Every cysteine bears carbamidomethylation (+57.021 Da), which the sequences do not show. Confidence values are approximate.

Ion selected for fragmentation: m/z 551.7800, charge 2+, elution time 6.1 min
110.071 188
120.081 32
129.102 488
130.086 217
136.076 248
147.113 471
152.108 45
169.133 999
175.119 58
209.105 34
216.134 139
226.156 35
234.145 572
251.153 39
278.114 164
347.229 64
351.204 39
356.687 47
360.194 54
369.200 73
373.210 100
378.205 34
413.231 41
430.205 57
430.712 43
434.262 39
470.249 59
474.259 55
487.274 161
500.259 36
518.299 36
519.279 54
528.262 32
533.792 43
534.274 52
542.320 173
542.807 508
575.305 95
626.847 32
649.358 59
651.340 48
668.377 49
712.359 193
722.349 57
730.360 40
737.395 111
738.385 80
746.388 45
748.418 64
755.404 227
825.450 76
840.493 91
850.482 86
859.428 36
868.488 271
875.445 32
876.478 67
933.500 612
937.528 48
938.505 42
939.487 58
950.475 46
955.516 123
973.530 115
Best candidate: YNLHTTPEK
Estimated confidence: almost certain
Lower-ranked matches: n/a
Precursor error: -0.0 ppm
Backbone bonds with an ion: 7 of 8
From protein: SAC domain-containing protein (sacm1la, A0A8D3EB53)
Position in protein: 76-84
Fragment assignments:
y1-18 129.102
y1 147.113
Imm-Y 136.076
y1-17 130.086
y6 712.359
Imm-H 110.071
b2 278.114
y3 373.210
y5 575.305
y7 825.450
y8(2+) 470.249
y8 939.487
y4 474.259
y6(2+) 356.687
y7(2+) 413.231
b6 730.360
b4 528.262

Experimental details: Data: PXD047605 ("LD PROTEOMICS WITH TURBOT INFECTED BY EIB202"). The material is from Scophthalmus maximus. Experimental condition: material: liver lipid droplets; time: 48 hours post-injection; treatment: PBS injection (control). Peptides were produced with trypsin as the protease. Tandem mass spectra were obtained on Q Exactive HF by means of HCD fragmentation.